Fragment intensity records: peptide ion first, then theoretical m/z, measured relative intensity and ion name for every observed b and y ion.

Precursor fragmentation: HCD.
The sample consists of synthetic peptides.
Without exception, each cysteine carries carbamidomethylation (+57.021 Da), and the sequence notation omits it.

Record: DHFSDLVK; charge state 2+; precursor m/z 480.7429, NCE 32
pk 253.093 100 b2
pk 602.221 54 b5
pk 708.393 51 y6
pk 147.113 50 y1
pk 715.305 36 b6
pk 400.162 23 b3
pk 423.229 22 y7++
pk 246.181 17 y2
pk 561.324 16 y5
pk 359.265 12 y3
pk 487.194 10 b4
pk 814.373 6 b7
pk 474.292 3 y4

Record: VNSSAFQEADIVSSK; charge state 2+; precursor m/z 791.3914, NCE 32
pk 1123.563 100 y10
pk 321.177 92 y3
pk 214.119 91 b2
pk 848.436 82 y8
pk 976.495 64 y9
pk 420.245 62 y4
pk 719.393 56 y7
pk 1194.600 46 y11
pk 533.329 39 y5
pk 1368.664 38 y13
pk 648.356 32 y6
pk 1281.632 31 y12
pk 301.151 30 b3
pk 234.145 27 y2
pk 147.113 15 y1
pk 459.220 8 b5
pk 562.285 7 y10++
pk 606.288 4 b6
pk 1049.453 4 b10
pk 863.389 3 b8
pk 734.347 3 b7
pk 1482.707 2 y14
pk 488.751 2 y9++
pk 934.427 2 b9
pk 360.200 2 y7++

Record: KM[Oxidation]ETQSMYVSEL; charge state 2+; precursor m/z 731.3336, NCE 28
pk 852.359 100 b7
pk 1015.422 90 b8
pk 1114.491 67 b9
pk 348.177 54 y3
pk 508.215 36 b8++
pk 721.319 25 b6
pk 261.145 21 y2
pk 1201.523 18 b10
pk 426.683 18 b7++
pk 132.102 16 y1
pk 447.245 16 y4
pk 634.286 11 b5
pk 610.308 8 y5

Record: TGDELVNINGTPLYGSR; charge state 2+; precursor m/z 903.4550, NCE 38
pk 1191.612 100 y11
pk 964.485 97 y9
pk 274.103 65 b3
pk 692.373 60 y6
pk 403.146 51 b4
pk 850.442 50 y8
pk 1077.569 46 y10
pk 1290.680 38 y12
pk 516.230 24 b5
pk 319.172 24 y3
pk 175.119 22 y1
pk 482.236 21 y4
pk 793.420 13 y7
pk 159.076 12 b2
pk 615.298 10 b6
pk 262.151 4 y2
pk 1403.764 4 y13

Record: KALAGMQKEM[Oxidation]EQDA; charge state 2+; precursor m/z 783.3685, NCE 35
pk 384.261 100 b4
pk 738.845 95 b13++
pk 313.223 79 b3
pk 200.139 65 b2
pk 700.381 45 b7
pk 866.356 43 y7
pk 333.140 37 y3
pk 681.331 37 b12++
pk 572.323 37 b6
pk 1253.514 34 y11
pk 617.302 33 b11++
pk 205.082 32 y2
pk 1182.477 27 y10
pk 957.519 25 b9
pk 441.282 23 b5
pk 828.476 22 b8
pk 1366.598 16 y12

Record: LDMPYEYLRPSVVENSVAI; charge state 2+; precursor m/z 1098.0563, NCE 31
pk 1181.566 100 b9
pk 229.118 80 b2
pk 1464.719 50 b12
pk 1563.788 44 b13
pk 1170.648 39 y11
pk 203.139 36 y2
pk 1446.795 27 y13
pk 1692.830 26 b14
pk 732.863 20 b12++
pk 1283.732 20 y12
pk 947.456 17 b16++
pk 1575.838 17 y14
pk 1835.954 15 y16
pk 912.381 15 b7
pk 360.159 14 b3
pk 132.102 12 y1
pk 1014.547 12 y10
pk 749.317 11 b6
pk 846.919 10 b14++
pk 620.275 9 b5
pk 1025.465 9 b8
pk 782.397 8 b13++
pk 1738.901 8 y15
pk 1365.651 6 b11
pk 1806.873 6 b15
pk 457.212 6 b4
pk 903.940 6 b15++
pk 632.325 5 y6

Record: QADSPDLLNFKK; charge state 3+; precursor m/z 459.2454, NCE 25
pk 487.787 100 y8++
pk 536.319 36 y4
pk 588.817 34 y10++
pk 531.303 34 y9++
pk 649.403 25 y5
pk 381.747 16 y6++
pk 762.487 10 y6
pk 615.312 9 b11++
pk 624.335 8 y11++
pk 325.205 7 y5++
pk 614.242 7 b6
pk 877.514 7 y7
pk 147.113 7 y1
pk 422.276 6 y3
pk 439.261 5 y7++
pk 974.567 5 y8
pk 727.326 4 b7
pk 275.208 3 y2
pk 402.162 3 b4
pk 200.103 3 b2
pk 268.663 3 y4++
pk 315.130 1 b3

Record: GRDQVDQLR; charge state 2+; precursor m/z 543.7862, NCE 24
pk 671.311 100 b6
pk 416.262 88 y3
pk 873.442 17 y7
pk 175.119 16 y1
pk 758.416 15 y6
pk 912.453 15 b8
pk 329.157 13 b3
pk 799.369 7 b7
pk 214.130 5 b2
pk 556.284 5 b5
pk 531.289 5 y4
pk 288.203 4 y2

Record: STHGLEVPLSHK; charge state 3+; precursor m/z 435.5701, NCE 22
pk 291.174 100 y5++
pk 581.341 90 y5
pk 625.294 61 b6
pk 724.362 29 b7
pk 362.685 15 b7++
pk 484.288 11 y4
pk 558.812 10 y10++
pk 340.708 9 y6++
pk 313.151 8 b6++
pk 371.204 8 y3
pk 411.211 6 b8++
pk 496.251 5 b5
pk 490.282 3 y9++
pk 284.172 2 y2
pk 189.087 2 b2
pk 680.409 2 y6
pk 147.113 2 y1
pk 326.146 2 b3
pk 383.167 1 b4
pk 579.799 1 b11++
pk 405.229 1 y7++
pk 467.753 1 b9++
pk 809.452 1 y7
pk 248.629 1 b5++
pk 609.336 1 y11++
pk 461.771 1 y8++
pk 511.269 1 b10++

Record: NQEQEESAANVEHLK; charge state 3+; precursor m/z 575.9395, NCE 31
pk 739.410 100 y6
pk 810.447 93 y7
pk 243.109 65 b2
pk 526.298 58 y4
pk 968.516 53 y9
pk 625.367 47 y5
pk 881.484 39 y8
pk 397.256 37 y3
pk 405.727 30 y7++
pk 372.151 29 b3
pk 147.113 27 y1
pk 742.355 25 y13++
pk 629.253 25 b5
pk 677.833 20 y12++
pk 484.762 20 y9++
pk 500.210 19 b4
pk 260.197 19 y2
pk 549.283 18 y10++
pk 441.246 16 y8++
pk 613.804 16 y11++
pk 1097.559 16 y10
pk 370.208 15 y6++
pk 1226.601 14 y11
pk 758.295 12 b6
pk 845.327 10 b7
pk 916.364 5 b8
pk 313.187 5 y5++

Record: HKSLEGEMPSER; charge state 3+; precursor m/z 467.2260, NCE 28
pk 488.246 100 y4
pk 244.627 31 y4++
pk 391.194 24 y3
pk 391.196 24 b7++
pk 781.384 19 b7
pk 619.287 16 y5
pk 456.716 12 b8++
pk 805.351 6 y7
pk 310.147 6 y5++
pk 912.424 5 b8
pk 175.119 5 y1
pk 595.320 4 b5
pk 652.341 4 b6
pk 266.161 3 b2
pk 748.329 2 y6
pk 326.674 2 b6++
pk 298.164 2 b5++
pk 466.277 1 b4
pk 304.162 1 y2
pk 631.806 1 y11++
pk 353.193 1 b3
pk 934.393 1 y8
pk 177.100 1 b3++
pk 548.758 1 b10++
pk 233.642 1 b4++

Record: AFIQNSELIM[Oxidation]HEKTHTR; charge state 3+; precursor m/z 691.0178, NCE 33
pk 219.113 100 b2
pk 175.119 74 y1
pk 829.914 43 b14++
pk 806.399 42 y13++
pk 908.470 42 y7
pk 642.368 34 y5
pk 514.273 29 y4
pk 749.378 29 y12++
pk 771.411 29 y6
pk 641.340 29 y10++
pk 870.428 28 y14++
pk 926.970 27 y15++
pk 1055.505 22 y8
pk 584.798 21 y9++
pk 454.738 20 y7++
pk 705.862 17 y11++
pk 1168.589 13 y9
pk 528.256 12 y8++
pk 413.226 12 y3
pk 276.167 10 y2